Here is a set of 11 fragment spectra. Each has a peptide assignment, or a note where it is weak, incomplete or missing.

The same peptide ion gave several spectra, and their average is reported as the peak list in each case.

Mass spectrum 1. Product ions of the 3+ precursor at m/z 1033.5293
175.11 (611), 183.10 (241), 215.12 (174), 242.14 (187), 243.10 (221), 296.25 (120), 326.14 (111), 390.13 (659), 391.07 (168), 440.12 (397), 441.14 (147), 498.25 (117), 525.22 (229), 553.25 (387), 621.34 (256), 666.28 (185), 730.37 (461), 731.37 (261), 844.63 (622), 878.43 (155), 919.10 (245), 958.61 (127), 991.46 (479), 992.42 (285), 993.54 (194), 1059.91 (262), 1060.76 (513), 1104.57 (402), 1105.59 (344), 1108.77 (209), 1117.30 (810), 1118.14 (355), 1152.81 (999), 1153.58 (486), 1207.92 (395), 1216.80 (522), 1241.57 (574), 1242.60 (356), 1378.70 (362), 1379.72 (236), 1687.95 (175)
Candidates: {"LFEYLQAN(deam)GLNFPVIHHINFPETIDR": "80%", "LFEYLQ(deam)ANGLNFPVIHHINFPETIDR": "10%", "LFEYLQANGLN(deam)FPVIHHINFPETIDR": "10%"}
Too few site-determining ions to place the modification firmly.
Peak assignments for the leading candidate: y20 2+ = 1152.81 | y19 2+ = 1117.30 | b3 = 390.13 | y14 2+ = 844.63 | y1 = 175.11 | y10 = 1241.57 | y8 = 991.46 | y6 = 730.37 | y9 = 1104.57 | b4 = 553.25 | y11 = 1378.70 | y10 isotope = 1242.60 | y9 isotope = 1105.59 | y8 isotope = 992.42 | y18 2+ = 1059.91 | y6 isotope = 731.37 | y10 2+ = 621.34 | y11 isotope = 1379.72 | a4 or y13-H2O 3+ = 525.22 | b2-H2O = 243.10 | y19-H2O 2+ = 1108.77 | b5 = 666.28 | y14 = 1687.95 | b3 isotope = 391.07

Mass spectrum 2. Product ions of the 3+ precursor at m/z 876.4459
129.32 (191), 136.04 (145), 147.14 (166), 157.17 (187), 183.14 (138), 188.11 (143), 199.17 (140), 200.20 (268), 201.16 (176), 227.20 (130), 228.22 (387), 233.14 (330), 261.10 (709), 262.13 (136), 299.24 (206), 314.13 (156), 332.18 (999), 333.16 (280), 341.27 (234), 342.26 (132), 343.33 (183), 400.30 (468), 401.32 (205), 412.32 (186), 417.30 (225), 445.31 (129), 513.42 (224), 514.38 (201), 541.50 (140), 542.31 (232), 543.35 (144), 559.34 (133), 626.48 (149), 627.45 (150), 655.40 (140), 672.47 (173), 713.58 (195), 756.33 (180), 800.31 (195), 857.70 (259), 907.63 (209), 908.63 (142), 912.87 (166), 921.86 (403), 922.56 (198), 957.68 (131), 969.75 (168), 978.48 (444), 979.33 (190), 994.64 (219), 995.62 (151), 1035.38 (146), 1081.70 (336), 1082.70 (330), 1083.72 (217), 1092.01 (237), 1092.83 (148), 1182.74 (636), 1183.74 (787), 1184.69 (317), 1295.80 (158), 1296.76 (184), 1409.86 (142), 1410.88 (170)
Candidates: {"MEAINLIEDSTN(deam)ITSSGHSLLGPVK": "99%"}
Chemical formula: C112H187N29O41S | Calculated monoisotopic mass: 2626.3160 Da | Intensity explained: 60%
Peak assignments: b3 = 332.18 | b2 = 261.10 | y12 = 1182.74 | y4 = 400.30 | y19 2+ = 978.48 | y18 2+ = 921.86 | y2-H2O = 228.22 | y11 = 1081.70 | a2 = 233.14 | y17 2+ = 857.70 | y21 2+ = 1092.01 | b5-NH3 = 542.31 | a4 = 417.30 | y5 = 513.42 | y10 = 994.64 | y9 = 907.63 | y7 = 713.58 | y16 2+ = 800.31 | y3 = 343.33 | y15 2+ = 756.33 | b6 = 672.47 | y14 = 1410.88 | y19-H2O 2+ = 969.75 | y1 = 147.14 | y13 = 1295.80 | b3-H2O or y6 2+ = 314.13 | y10 isotope = 995.62 | y6 = 626.48 | y20 2+ = 1035.38 | y9 isotope = 908.63 | b6-NH3 = 655.40 | y11 2+ = 541.50 | b5 = 559.34 | b4 = 445.31

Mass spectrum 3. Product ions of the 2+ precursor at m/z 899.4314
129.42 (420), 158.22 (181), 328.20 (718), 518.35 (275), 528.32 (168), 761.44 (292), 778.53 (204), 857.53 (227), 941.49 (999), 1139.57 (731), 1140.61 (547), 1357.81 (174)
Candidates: {"LPDDAFVVYQGHHGDK": "90%"}
Chemical formula: C81H116N22O25 | Calculated monoisotopic mass: 1796.8482 Da | Intensity explained: 73%
Peak assignments: y8 = 941.49 | y10 = 1139.57 | y10 isotope = 1140.61 | y1-H2O = 129.42 | y7-NH3 = 761.44 | b8 = 857.53 | y7 = 778.53 | y12 = 1357.81

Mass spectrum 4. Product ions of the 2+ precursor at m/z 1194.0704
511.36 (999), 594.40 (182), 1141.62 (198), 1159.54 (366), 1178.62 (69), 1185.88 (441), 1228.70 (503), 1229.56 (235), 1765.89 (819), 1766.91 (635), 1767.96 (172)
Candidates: {"LNEHQPNGPATPVDMVVDYYK": "60%"}
Peak assignments: y16 = 1765.89 | y16 isotope = 1766.91 | y10 = 1228.70 | b11 = 1159.54 | y10 isotope = 1229.56 | b11-H2O = 1141.62 | a5 = 594.40

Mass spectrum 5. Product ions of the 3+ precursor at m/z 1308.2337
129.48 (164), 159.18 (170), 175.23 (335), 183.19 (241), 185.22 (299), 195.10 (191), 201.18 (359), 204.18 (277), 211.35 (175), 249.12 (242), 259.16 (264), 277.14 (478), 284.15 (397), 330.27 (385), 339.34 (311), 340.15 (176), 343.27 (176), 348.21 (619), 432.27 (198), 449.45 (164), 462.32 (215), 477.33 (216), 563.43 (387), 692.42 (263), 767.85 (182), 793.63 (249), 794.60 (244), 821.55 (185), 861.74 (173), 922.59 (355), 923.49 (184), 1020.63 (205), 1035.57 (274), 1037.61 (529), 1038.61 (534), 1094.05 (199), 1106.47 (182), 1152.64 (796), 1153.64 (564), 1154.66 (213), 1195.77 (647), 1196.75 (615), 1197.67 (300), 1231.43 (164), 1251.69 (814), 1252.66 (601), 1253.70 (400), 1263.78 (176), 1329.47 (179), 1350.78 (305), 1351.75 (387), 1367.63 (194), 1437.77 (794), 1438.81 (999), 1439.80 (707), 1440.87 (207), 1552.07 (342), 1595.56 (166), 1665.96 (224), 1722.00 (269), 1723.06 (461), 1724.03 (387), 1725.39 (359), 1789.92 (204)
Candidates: {"M(ox)EAEASTENEC(cam)PVHLDNEWNISVVDDETETSSIR": "90%"}
Chemical formula: C160H248N44O67S2 | Calculated monoisotopic mass: 3921.6793 Da | Intensity explained: 39%
Peak assignments: y11 = 1251.69 | y10 = 1152.64 | y13 = 1437.77 | b3 = 348.21 | y11 isotope = 1252.66 | y10 isotope = 1153.64 | y9 = 1037.61 | b2 = 277.14 | y5 = 563.43 | y8 = 922.59 | y1 = 175.23 | y12 = 1350.78 | b2-H2O = 259.16 | y6 = 692.42 | y7 = 793.63 | a2 = 249.12 | b4 = 477.33 | y4 = 462.32 | y8 isotope = 923.49 | immonium W = 159.18

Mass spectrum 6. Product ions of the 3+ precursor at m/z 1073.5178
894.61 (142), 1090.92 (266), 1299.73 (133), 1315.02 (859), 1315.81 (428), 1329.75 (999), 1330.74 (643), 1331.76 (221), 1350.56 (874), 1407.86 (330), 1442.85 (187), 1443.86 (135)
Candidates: {"NEYLAGDEFTLADLSHLPNSHYIVNTER": "90%"}
Chemical formula: C142H212N38O48 | Calculated monoisotopic mass: 3217.5316 Da | Intensity explained: 85%
Peak assignments: y11 = 1329.75 | y24 2+ or b24 2+ = 1350.56 | y23 2+ = 1315.02 | y11 isotope = 1330.74 | b25 2+ = 1407.86 | y19 2+ = 1090.92 | y12 = 1442.85 | y7 = 894.61 | y12 isotope = 1443.86

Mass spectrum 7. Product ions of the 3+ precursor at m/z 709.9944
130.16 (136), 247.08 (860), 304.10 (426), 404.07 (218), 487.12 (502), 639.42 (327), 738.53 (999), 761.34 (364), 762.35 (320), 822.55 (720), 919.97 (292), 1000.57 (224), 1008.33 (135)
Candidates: {"QYETMVVLRPDM(ox)SEEER": "90%"}
Chemical formula: C88H142N24O33S2 | Calculated monoisotopic mass: 2126.9613 Da | Intensity explained: 42%
Peak assignments: y12 2+ = 738.53 | y2 = 304.10 | y10 2+ = 639.42 | y16 2+ = 1000.57 | b3-NH3 = 404.07 | y8 = 1008.33

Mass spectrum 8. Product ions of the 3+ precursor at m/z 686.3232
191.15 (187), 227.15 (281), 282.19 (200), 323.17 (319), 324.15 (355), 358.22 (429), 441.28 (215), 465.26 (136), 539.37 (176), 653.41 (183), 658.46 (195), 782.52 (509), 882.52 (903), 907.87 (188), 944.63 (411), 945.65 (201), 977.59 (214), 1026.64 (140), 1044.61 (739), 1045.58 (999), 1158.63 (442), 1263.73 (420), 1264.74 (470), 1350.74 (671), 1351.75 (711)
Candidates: {"NQDYWSGYYVSRPFFK": "90%"}
Chemical formula: C99H129N23O26 | Calculated monoisotopic mass: 2055.9479 Da | Intensity explained: 38%
Peak assignments: b14 2+ = 882.52 | y11 isotope = 1351.75 | y11 = 1350.74 | b3 = 358.22 | y10 = 1263.73 | y3 = 441.28 | y14 2+ = 907.87 | y8-NH3 = 1026.64

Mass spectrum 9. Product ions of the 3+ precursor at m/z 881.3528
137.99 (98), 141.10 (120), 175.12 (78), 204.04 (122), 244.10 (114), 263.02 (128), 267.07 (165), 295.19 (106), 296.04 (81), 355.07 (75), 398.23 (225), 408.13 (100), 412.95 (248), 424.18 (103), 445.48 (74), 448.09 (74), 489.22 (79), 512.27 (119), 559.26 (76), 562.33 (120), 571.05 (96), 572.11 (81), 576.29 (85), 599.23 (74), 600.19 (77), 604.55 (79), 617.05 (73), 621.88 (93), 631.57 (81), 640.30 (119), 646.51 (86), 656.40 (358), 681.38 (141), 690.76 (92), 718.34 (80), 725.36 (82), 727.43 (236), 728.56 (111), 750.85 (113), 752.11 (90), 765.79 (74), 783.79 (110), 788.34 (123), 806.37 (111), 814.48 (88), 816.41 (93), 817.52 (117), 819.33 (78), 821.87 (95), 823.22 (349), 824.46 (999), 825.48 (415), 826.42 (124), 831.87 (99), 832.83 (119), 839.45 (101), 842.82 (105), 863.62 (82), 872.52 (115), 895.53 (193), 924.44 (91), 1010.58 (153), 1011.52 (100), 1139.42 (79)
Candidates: {"MYQ(deam)GAGADM(ox)GGSGGMDEDAPAGSGGPGPK": "65%", "MYQ(deam)GAGADMGGSGGM(ox)DEDAPAGSGGPGPK": "30%"}
Too few site-determining ions to place the modification firmly.
Peak assignments for the leading candidate: y10 = 824.46 | y10 isotope = 825.48 | y8 = 656.40 | y10 2+ = 412.95 | y9 = 727.43 | y4 = 398.23 | y11 = 895.53 | a2 = 267.07 | y12 = 1010.58 | y6 = 512.27 | y2 = 244.10 | y9 isotope = 728.56 | b2 = 295.19 | b3 = 424.18 | y12 isotope = 1011.52 | y21 2+ or b9-H2O = 924.44 | y7 = 599.23

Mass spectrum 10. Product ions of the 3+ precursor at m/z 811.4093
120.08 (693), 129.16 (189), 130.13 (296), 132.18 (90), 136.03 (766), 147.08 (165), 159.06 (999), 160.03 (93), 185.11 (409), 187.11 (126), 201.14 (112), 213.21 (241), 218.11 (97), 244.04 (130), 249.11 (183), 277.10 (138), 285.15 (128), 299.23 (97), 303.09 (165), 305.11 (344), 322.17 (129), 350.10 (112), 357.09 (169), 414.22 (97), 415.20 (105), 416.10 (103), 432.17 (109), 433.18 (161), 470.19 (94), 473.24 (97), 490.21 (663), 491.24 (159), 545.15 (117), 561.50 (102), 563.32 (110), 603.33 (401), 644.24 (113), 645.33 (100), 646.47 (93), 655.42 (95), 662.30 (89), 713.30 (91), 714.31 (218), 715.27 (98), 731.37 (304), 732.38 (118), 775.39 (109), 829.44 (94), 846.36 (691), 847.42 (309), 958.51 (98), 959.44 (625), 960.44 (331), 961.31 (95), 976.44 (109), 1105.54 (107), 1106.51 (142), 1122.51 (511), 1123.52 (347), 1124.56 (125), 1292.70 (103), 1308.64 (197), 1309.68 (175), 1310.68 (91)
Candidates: {"LVSNTFLN(deam)SFWYLDQLGQSAK": "90%", "LVSN(deam)TFLNSFWYLDQLGQSAK": "5%"}
Too few site-determining ions to place the modification firmly.
Chemical formula: C113H166N26O34 | Calculated monoisotopic mass: 2431.2060 Da | Intensity explained: 72%
Peak assignments for the leading candidate: immonium W = 159.06 | immonium Y = 136.03 | immonium F = 120.08 | y8 = 846.36 | y5 = 490.21 | y9 = 959.44 | y10 = 1122.51 | a2 = 185.11 | y6 = 603.33 | y10 isotope = 1123.52 | y3 = 305.11 | y9 isotope = 960.44 | y8 isotope = 847.42 | y7 = 731.37 | b2 = 213.21 | y7-NH3 = 714.31 | y11 = 1308.64 | y11 isotope = 1309.68 | y1 = 147.08 | y4 = 433.18 | y5 isotope = 491.24 | b10-H2O = 1106.51 | y7 isotope = 732.38 | b6-H2O = 644.24 | b7 = 775.39 | y10-NH3 = 1105.54 | y4-H2O = 415.20 | y7-NH3 isotope = 715.27 | y2 = 218.11 | b4 = 414.22 | y5-NH3 = 473.24 | y14 2+ or y8-NH3 = 829.44 | b6 = 662.30

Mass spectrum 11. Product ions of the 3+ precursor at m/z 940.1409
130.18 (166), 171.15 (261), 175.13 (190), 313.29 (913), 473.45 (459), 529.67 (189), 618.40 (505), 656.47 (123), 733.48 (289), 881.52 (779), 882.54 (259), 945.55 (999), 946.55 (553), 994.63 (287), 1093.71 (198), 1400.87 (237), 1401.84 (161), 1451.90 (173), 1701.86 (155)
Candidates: {"LGGLIGYDNTLWN(deam)GSVVLPDDAPM(ox)RK": "85%"}
Chemical formula: C125H196N32O40S | Calculated monoisotopic mass: 2817.4007 Da | Intensity explained: 73%
Peak assignments: y8 = 945.55 | a4 = 313.29 | y8 isotope = 946.55 | y5 = 618.40 | y8 2+ = 473.45 | y6 = 733.48 | b2 = 171.15 | y13 = 1400.87 | y9 2+ = 529.67 | y1-NH3 = 130.18 | y13 isotope = 1401.84 | y15 = 1701.86 | b7-H2O = 656.47

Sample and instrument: The biological material was derived from Zea mays. Fragmentation was carried out by HCD. The fragment scans are low resolution (about ±0.5 m/z).